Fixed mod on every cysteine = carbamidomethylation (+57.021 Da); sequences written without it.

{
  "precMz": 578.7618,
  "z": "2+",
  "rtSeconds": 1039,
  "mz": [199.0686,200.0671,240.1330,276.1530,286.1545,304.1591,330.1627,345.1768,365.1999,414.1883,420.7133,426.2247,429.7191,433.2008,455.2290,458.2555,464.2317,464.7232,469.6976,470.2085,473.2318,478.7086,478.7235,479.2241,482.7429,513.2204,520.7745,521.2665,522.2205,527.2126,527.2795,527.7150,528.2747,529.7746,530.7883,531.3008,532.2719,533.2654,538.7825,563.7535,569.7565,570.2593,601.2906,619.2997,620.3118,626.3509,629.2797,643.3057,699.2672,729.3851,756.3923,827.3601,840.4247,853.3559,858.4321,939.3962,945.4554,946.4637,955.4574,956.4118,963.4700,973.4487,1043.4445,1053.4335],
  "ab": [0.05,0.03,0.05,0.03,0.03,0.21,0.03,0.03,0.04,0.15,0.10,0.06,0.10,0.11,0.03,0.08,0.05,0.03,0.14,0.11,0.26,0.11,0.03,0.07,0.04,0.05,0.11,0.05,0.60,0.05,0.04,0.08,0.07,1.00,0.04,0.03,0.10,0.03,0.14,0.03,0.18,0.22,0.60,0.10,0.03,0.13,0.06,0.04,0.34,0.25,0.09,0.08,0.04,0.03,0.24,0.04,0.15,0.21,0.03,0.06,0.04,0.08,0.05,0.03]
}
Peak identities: y2 +ER 304.1591, y3 +E 433.2008, y4 +V 532.2719, y5 +S(ph) 699.2672, y6 +K 827.3601, y6++ 414.1883, y7 +E 956.4118, y7++ 478.7086, y8 +S 1043.4445, y8++ 522.2205, b3 +LSE 330.1627, b4 +K 458.2555, b7 +S(ph)VE 853.3559, y2-H2O 286.1545, y5-H3PO4 601.2906, y6-H3PO4 729.3851, y6-H3PO4++ 365.1999, y7-H3PO4 858.4321, y7-NH3 939.3962, y7-H3PO4++ 429.7191, y7-H2O++ 469.6976, y8-H3PO4 945.4554, y8-H3PO4++ 473.2318, y8-H2O++ 513.2204, b5-H3PO4 527.2795, b6-H3PO4 626.3509, p-H3PO4++ 529.7746, p-H2O++ 569.7565, p-NH3++ 570.2593, int. SEK 345.1768
Possible sequences:
1. LSEKS(ph)VEER (99%)
Formula: C44H78N13O21P; Monoisotopic mass: 1155.5173 Da; Precursor error: -7.1 ppm; Share of listed intensity explained: 73%; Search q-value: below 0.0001; Species: Homo sapiens; Observed mass: 1155.509 Da

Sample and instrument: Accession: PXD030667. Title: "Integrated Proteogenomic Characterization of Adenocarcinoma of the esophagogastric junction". organism=Homo sapiens. Peptides were produced with trypsin as the protease. Instrument: autoflex.